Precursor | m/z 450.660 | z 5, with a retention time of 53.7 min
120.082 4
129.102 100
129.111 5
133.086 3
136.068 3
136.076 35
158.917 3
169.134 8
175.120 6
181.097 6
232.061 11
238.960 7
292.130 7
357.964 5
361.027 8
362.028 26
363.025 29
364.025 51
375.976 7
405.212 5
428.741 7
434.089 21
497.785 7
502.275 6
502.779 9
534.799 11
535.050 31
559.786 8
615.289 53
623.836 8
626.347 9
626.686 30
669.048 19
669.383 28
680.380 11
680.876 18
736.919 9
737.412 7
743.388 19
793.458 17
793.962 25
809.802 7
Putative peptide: IMKYQLLLKDFLKYYNR, probable, 90%
Modified residues: none
Monoisotopic mass: 2248.2442 Da
Explained intensity: 41%
Bonds covered: 12 of 16
Protein: Rho guanine nucleotide exchange factor 25 (ARHGEF25, Q86VW2)
Location: 295-311
Neutral mass: 2248.264 Da
Order taken from the database: I1-M2, Y4-Q5, Y14-N16
Fragment ions: imm. F 120.082 | imm. Y 136.076 | y1 175.120 | internal-YQL 405.212 | y6++ 428.741 | y7++ 502.275 | y8++ 559.786 | y4 615.289 | y9++ 623.836 | y14+++ 626.347 | y15+++ 669.048 | y15+++ M+1 669.383 | y10++ 680.380 | y10++ M+1 680.876 | y11++ 736.919 | y5 743.388 | y12++ 793.458 | y12++ M+1 793.962

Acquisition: The material is from Homo sapiens. Proteins were cut into peptides with trypsin. Acquired with HCD fragmentation.